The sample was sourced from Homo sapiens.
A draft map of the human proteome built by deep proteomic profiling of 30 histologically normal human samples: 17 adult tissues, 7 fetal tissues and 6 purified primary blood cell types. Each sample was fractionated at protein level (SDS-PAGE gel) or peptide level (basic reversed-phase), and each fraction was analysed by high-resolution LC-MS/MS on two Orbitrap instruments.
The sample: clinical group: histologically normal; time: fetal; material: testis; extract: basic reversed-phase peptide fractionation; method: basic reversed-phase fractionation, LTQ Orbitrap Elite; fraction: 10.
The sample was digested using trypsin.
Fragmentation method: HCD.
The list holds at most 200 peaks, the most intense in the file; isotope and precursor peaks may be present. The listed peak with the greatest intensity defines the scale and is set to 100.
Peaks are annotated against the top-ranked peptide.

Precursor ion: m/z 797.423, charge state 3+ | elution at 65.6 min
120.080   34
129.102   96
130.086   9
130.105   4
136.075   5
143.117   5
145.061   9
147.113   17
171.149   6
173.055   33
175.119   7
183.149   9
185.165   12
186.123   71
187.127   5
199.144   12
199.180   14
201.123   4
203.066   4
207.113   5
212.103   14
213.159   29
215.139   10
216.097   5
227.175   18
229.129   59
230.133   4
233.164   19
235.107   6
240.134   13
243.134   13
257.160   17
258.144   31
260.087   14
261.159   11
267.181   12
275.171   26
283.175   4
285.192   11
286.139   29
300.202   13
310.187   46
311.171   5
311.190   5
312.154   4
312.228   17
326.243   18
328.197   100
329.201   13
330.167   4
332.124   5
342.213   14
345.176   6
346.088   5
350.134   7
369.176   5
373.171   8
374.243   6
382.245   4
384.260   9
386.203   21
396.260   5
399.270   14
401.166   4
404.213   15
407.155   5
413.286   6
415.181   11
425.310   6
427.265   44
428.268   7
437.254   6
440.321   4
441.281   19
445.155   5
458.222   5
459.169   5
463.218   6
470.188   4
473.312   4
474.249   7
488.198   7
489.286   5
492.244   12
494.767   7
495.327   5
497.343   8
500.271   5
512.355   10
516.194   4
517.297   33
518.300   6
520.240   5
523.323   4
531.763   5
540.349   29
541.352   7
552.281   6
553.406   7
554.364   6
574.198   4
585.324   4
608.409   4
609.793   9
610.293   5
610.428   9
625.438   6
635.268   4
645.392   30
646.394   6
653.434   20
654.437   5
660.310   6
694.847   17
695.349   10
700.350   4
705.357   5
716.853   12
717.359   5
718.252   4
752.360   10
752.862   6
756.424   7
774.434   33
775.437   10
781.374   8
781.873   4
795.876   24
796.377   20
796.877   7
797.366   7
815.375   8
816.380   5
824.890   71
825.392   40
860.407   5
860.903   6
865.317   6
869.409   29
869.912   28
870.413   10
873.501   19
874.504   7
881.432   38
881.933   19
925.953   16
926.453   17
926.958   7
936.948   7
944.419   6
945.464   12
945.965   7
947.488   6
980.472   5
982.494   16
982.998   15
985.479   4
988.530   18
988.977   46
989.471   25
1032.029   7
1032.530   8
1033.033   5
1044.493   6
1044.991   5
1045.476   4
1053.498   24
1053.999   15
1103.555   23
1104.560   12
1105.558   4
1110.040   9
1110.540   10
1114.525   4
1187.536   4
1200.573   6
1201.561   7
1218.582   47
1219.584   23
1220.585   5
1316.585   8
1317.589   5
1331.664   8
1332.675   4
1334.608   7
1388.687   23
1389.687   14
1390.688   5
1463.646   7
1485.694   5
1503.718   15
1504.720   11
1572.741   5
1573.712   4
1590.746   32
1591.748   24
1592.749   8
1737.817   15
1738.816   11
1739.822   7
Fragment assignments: 120.080 F immonium | 129.102 y1-H2O+ | 130.086 y1-NH3+ | 130.105 y1-H2O+ isotope | 145.061 int(DG-CO) | 147.113 y1+ | 171.149 int(VV-CO) | 173.055 int(DG) | 185.165 int(VL-CO) | 199.144 int(VV) | 199.180 int(LL-CO) | 203.066 int(SD) | 207.113 int(FS-CO) | 212.103 b2-NH3+ | 213.159 int(VL) | 215.139 int(LE-CO) | 227.175 int(LL) | 229.129 b2+ | 230.133 b2+ isotope | 233.164 int(LF-CO) | 235.107 int(FS) | 243.134 int(LE) | 257.160 y2-H2O+ | 258.144 y2-NH3+ | 260.087 int(SDG) | 261.159 int(LF) | 275.171 y2+ | 286.139 int(DGL) | 300.202 a3+ | 310.187 b3-H2O+ | 311.171 b3-NH3+ | 311.190 b3-H2O+ isotope | 312.228 int(VVL) | 326.243 int(VLL) | 328.197 b3+ | 329.201 b3+ isotope | 332.124 int(FSD-H2O) | 346.088 int(DDD) | 350.134 int(FSD) | 373.171 int(SDGL) | 374.243 int(LLF) | 386.203 y3-H2O+ | 399.270 a4+ | 401.166 int(DGLD) | 404.213 y3+ | 407.155 int(FSDG) | 425.310 int(VVLL) | 427.265 b4+ | 428.268 b4+ isotope | 437.254 y7++ | 440.321 int(KVVL) | 445.155 int(DDDV) | 459.169 int(LDDD) | 463.218 int(LFSD) | 473.312 int(VLLF) | 494.767 y8++ | 500.271 y4-NH3+ | 512.355 a5+ | 517.297 y4+ | 518.300 y4+ isotope | 523.323 b5-NH3+ | 540.349 b5+ | 541.352 b5+ isotope | 552.281 y9++ | 609.793 y10++ | 610.293 y10++ isotope | 625.438 a6+ | 645.392 y5+ | 646.394 y5+ isotope | 653.434 b6+ | 654.437 b6+ isotope | 694.847 y12++ | 695.349 y12++ isotope | 752.360 y13++ | 752.862 y13++ isotope | 756.424 y6-H2O+ | 774.434 y6+ | 775.437 y6+ isotope | 860.407 y15-H2O++ | 860.903 y15-H2O++ isotope | 869.409 y15++ | 869.912 y15++ isotope | 870.413 y15++ 2nd isotope | 873.501 y7+ | 874.504 y7+ isotope | 925.953 y16++ | 926.453 y16++ isotope | 926.958 y16++ 2nd isotope | 982.494 y17++ | 982.998 y17++ isotope | 988.530 y8+ | 1032.029 y18++ | 1032.530 y18++ isotope | 1033.033 y18++ 2nd isotope | 1103.555 y9+ | 1104.560 y9+ isotope | 1105.558 y9+ 2nd isotope | 1200.573 y10-H2O+ | 1201.561 y10-NH3+ | 1218.582 y10+ | 1219.584 y10+ isotope | 1220.585 y10+ 2nd isotope | 1331.664 y11+ | 1332.675 y11+ isotope | 1388.687 y12+ | 1389.687 y12+ isotope | 1390.688 y12+ 2nd isotope | 1485.694 y13-H2O+ | 1503.718 y13+ | 1504.720 y13+ isotope | 1572.741 y14-H2O+ | 1573.712 y14-NH3+ | 1590.746 y14+ | 1591.748 y14+ isotope | 1592.749 y14+ 2nd isotope | 1737.817 y15+ | 1738.816 y15+ isotope | 1739.822 y15+ 2nd isotope
Best hit: (+43.01)-GKVVLLFSDGLDDDVEKLEQK
Certainty: 99%
Molecular formula: C105H172N26O37; Intensity explained: 67%; Cleavages seen: 19 of 20; Protein match: Collagen alpha-6(VI) chain (COL6A6, A6NMZ7)